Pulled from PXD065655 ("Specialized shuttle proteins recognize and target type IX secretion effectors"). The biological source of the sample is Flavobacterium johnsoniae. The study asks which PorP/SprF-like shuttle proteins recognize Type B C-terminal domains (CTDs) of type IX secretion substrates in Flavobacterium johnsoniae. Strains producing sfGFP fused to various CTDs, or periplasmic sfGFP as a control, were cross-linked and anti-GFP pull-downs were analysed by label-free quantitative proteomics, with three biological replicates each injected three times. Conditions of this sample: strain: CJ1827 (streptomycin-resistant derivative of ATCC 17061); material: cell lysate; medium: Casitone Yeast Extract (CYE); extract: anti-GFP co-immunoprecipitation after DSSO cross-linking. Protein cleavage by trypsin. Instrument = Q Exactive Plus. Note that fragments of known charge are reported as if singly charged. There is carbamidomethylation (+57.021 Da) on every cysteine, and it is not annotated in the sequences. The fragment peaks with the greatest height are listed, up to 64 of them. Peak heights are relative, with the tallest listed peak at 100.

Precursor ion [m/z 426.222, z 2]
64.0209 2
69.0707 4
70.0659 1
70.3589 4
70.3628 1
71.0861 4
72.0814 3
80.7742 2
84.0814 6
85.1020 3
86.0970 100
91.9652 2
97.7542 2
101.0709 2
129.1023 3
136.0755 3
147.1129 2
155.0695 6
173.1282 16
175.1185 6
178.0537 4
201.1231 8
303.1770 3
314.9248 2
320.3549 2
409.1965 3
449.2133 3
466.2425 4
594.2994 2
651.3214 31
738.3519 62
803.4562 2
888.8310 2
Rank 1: ISGQYQR
Certainty: 0.99
Lower-ranked matches: none found
Calculated mass: 850.4297 Da | Explained intensity: 80% | Bonds covered: 6 of 6 | Measured neutral mass: 850.429 Da
Identified fragments:
ion	m/z
y1	175.1185
y2	303.1770
y3	466.2425
y4	594.2994
y5	651.3214
y6	738.3519
b2	201.1231
y3-NH3	449.2133
a2	173.1282
L/I immonium	86.0970
Q immonium	101.0709
Y immonium	136.0755